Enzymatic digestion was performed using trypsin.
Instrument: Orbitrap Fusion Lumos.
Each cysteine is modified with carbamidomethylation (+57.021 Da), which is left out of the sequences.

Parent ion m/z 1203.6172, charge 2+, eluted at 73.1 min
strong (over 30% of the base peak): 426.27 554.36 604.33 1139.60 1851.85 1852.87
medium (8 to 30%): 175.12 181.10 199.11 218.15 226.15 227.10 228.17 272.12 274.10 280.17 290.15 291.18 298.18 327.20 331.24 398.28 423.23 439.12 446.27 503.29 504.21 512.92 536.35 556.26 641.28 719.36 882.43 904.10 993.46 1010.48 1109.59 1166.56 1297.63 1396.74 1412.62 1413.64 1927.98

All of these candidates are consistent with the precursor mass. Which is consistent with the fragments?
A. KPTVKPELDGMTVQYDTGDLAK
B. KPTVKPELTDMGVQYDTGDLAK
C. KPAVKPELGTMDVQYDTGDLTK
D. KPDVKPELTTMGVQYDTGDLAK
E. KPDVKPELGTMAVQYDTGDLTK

The answer is B.

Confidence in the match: 99%
Peak identities: {"1852.87": "y17", "604.33": "y6", "554.36": "b5", "426.27": "b4", "280.17": "internal-PTV-H2O", "1297.63": "y12", "1010.48": "y9", "226.15": "b2", "218.15": "y2", "1396.74": "b13", "298.18": "internal-PTV", "331.24": "y3", "1412.62": "y13", "993.46": "y9-NH3", "503.29": "y5", "882.43": "y8", "719.36": "y7", "181.10": "internal-PT-H2O", "1166.56": "y11", "227.10": "internal-PE", "274.10": "internal-DTG", "446.27": "y4", "536.35": "b5-H2O", "556.26": "internal-PELTD", "228.17": "internal-VK", "327.20": "b3", "199.11": "internal-PT"}